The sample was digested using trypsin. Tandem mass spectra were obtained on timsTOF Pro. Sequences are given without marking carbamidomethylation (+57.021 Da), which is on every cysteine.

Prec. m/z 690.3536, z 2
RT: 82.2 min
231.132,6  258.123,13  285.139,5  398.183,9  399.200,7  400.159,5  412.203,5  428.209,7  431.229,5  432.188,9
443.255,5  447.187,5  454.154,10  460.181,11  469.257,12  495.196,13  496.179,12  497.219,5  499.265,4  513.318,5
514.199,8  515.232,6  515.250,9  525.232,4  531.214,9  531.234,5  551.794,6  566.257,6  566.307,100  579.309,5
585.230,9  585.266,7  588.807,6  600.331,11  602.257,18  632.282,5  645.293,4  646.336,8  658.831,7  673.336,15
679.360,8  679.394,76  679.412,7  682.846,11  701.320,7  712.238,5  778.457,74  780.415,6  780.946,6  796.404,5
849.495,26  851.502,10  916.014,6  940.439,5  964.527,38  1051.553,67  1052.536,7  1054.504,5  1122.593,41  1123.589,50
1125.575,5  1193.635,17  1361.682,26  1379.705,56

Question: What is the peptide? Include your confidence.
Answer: WAASDAVLPFFR
Confidence: 90%
Close rivals: none in contention

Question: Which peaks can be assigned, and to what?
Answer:
469.257,y3
566.307,y4
679.394,y5
778.457,y6
849.495,y7
964.527,y8
1051.553,y9
1122.593,y10
1193.635,y11
258.123,b2
531.214,b5
602.257,b6
701.320,b7
588.807,y11-NH3++
398.183,b4-H2O
796.404,b8-H2O
1379.705,precursor
1123.589,y10 iso1

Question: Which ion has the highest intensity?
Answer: Peak at m/z 566.307, assigned y4: the last 4 residues (PFFR), charge 1+.

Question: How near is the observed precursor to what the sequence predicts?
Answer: The error is -7.8 ppm, given a calculated m/z of 690.3590.

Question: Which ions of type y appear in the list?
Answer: y3, y4, y5, y6, y7, y8, y9, y10 and y11.